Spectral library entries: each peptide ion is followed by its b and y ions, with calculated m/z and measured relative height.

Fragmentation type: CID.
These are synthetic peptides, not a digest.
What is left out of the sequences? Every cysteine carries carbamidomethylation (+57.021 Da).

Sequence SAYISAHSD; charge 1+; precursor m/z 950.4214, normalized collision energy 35
358.1357 330 y3
429.1729 70 y4
435.2238 20 b4
516.2049 310 y5
522.2559 10 b5
593.2930 90 b6
629.2889 140 y6
730.3519 999 b7
792.3522 210 y7
817.3839 789 b8

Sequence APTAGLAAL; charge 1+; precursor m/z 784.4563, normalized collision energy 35
270.1448 20 b3
341.1819 20 b4
398.2034 30 b5
444.2816 20 y5
511.2875 350 b6
515.3188 50 y6
582.3246 759 b7
616.3665 30 y7
653.3617 999 b8
713.4192 20 y8

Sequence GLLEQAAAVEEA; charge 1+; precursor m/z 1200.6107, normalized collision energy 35
541.2980 20 b5
589.2828 10 y6
612.3351 70 b6
660.3199 10 y7
683.3723 110 b7
754.4094 320 b8
788.3785 40 y8
853.4778 999 b9
917.4211 20 y9
982.5204 539 b10
1030.5051 30 y10
1111.5630 719 b11